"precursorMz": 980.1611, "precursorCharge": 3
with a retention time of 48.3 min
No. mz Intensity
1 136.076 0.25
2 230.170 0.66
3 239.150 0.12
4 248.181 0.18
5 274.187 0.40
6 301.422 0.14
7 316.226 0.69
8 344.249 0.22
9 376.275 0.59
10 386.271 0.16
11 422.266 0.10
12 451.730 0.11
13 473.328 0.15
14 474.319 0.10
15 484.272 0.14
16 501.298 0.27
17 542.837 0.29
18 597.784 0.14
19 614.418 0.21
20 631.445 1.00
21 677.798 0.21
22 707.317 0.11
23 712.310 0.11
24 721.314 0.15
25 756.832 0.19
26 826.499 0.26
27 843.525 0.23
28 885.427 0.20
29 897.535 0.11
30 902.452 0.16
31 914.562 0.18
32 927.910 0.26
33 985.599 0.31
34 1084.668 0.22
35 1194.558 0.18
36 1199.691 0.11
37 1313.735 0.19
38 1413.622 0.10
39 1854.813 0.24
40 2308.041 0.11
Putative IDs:
1) [TMT6plex]-RDQSGEYEC[Carbamidomethyl]SALNDVAAPDVRK[TMT6plex] (firm, 99%)
Modifications: a TMT 6/10/11-plex tag on the N-terminus, carbamidomethylation on C9 and a TMT 6/10/11-plex tag on K22 | Elemental formula: C117[13C]8H202N34[15N]2O43S | Calculated monoisotopic mass: 2937.4656 Da | Share of listed intensity explained: 84% | Cleavages seen: 15 of 21 | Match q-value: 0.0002 | Observed mass: 2937.461 Da | Residues whose order the peaks leave open: Q3-E6, Y7-E8, P18-D19, V20-R21
Identified fragments: 631.445 -> y3; 316.226 -> y3²⁺; 230.170 -> whole tag; 376.275 -> y1; 985.599 -> y7; 542.837 -> y8²⁺; 501.298 -> b2; 927.910 -> b14²⁺; 826.499 -> y5-NH3; 136.076 -> immonium Y; 1854.813 -> b14; 843.525 -> y5; 1084.668 -> y8; 677.798 -> b9²⁺; 614.418 -> y3-NH3; 885.427 -> b6-NH3; 1313.735 -> y10; 756.832 -> b11²⁺; 1194.558 -> b8; 914.562 -> y6; 386.271 -> b1; 902.452 -> b6; 721.314 -> b10²⁺; 484.272 -> b2-NH3; 597.784 -> b8²⁺; 712.310 -> b10-H2O²⁺; 2308.041 -> b19; 897.535 -> y6-NH3; 1199.691 -> y9; 451.730 -> b6²⁺; 422.266 -> y5²⁺

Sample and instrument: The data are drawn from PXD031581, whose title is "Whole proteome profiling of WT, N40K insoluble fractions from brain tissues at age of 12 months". The sample derives from Mus musculus. Sample conditions: run type: fraction series; material: hippocampus; time: 12 months of age; extract: RIPA-insoluble fraction (8 M urea, 2% SDS); tmt mix: wild type and N40K transgenic; fraction: 28. Proteins were digested with trypsin. The instrument in this experiment was Q Exactive HF; ions were fragmented by HCD.